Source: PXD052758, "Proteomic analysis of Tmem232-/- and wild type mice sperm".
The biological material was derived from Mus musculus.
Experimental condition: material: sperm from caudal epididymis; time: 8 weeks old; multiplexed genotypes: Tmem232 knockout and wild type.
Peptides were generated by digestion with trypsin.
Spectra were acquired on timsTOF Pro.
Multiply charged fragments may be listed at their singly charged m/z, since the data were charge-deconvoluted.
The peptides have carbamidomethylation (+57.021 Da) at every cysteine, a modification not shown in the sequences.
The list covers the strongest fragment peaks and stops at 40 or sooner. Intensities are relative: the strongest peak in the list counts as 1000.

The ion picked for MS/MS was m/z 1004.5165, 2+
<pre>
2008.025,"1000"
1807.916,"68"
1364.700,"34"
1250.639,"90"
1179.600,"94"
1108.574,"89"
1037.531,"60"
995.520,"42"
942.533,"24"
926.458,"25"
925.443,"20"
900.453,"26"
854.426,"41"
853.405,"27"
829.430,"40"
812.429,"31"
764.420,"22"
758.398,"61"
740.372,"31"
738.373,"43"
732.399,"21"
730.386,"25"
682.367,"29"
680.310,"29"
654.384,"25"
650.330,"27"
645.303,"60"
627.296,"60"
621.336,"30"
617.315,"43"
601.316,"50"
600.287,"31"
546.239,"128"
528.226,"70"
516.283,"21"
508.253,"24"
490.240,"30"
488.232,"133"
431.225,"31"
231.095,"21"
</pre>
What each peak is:
ion	m/z
y4	488.232
b5-H2O	528.226
b5	546.239
y5	601.316
y12-NH3^2	617.315
b6-H2O	627.296
b6	645.303
y13^2	682.367
y6	738.373
b7-H2O	740.372
b7	758.398
b8	829.430
y7	853.405
b9	900.453
precursor-H2O^2	995.520
y9	1037.531
y10	1108.574
y11	1179.600
y12	1250.639
y17	1807.916
precursor	2008.025
Possible peptides:
1. SLTEDVLAAALADHLPEDK, probability 0.99
Calculated monoisotopic mass: 2007.0161 Da
Precursor mass error: +1.2 ppm
Species: Mus musculus